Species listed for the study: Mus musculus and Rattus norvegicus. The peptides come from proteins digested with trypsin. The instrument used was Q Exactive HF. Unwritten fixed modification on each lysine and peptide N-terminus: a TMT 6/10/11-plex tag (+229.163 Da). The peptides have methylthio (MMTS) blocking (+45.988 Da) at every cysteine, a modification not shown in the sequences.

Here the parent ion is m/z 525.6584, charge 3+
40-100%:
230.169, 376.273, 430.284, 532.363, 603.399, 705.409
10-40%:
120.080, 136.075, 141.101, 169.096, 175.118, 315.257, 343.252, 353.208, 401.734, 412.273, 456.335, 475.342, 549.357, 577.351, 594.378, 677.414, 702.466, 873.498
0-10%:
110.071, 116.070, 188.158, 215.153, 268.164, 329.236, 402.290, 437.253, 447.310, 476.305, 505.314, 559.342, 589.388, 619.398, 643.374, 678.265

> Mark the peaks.
705.409 (b4); 230.169 (tag ion); 532.363 (y3); 376.273 (y1); 603.399 (y4); 430.284 (b2); 120.080 (F immonium); 577.351 (b3); 343.252 (b1); 315.257 (a1); 702.466 (y5); 873.498 (b6); 169.096 (internal PA); 475.342 (y2); 549.357 (a3); 677.414 (a4); 141.101 (internal PA-CO); 412.273 (b2-H2O); 559.342 (b3-H2O); 268.164 (internal PAV); 402.290 (a2)

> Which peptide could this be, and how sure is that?
ISFQPAVAGVK (almost certain)